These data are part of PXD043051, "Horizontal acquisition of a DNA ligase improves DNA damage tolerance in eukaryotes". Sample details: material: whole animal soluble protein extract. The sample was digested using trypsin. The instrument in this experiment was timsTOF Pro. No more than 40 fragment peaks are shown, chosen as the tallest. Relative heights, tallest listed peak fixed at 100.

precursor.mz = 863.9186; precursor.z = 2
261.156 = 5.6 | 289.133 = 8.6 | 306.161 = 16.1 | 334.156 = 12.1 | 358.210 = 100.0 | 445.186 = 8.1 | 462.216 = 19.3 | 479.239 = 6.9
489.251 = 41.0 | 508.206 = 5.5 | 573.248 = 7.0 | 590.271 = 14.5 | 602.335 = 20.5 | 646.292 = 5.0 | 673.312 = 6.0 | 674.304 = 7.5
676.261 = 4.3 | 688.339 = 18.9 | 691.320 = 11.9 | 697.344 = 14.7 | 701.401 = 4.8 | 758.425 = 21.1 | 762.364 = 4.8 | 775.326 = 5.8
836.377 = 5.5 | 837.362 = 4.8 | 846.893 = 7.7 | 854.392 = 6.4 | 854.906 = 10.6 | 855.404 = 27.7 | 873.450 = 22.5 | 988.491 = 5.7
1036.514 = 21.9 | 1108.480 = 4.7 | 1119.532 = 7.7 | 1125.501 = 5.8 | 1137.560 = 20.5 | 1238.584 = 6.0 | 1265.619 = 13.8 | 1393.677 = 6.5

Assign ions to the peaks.
261.156,y3
306.161,a2
334.156,b2
358.210,y4
445.186,b3-NH3
462.216,b3
489.251,y5
508.206,QTYD internal
573.248,b4-NH3
590.271,b4
602.335,y6
673.312,b5-H2O
688.339,y13-H2O²⁺
691.320,b5
697.344,y13²⁺
701.401,y7
758.425,y8
762.364,y14-NH3²⁺
836.377,b6-H2O
837.362,b6-NH3
854.392,b6
854.906,prec-H2O²⁺
855.404,prec-NH3²⁺
873.450,y9
1036.514,y10
1108.480,b9-NH3
1125.501,b9
1137.560,y11
1238.584,b10
1265.619,y12
1393.677,y13

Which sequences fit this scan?
WFQQTYDGVIMPGGK (very high)

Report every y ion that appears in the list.
y3, y4, y5, y6, y7, y8, y9, y10, y11, y12 and y13.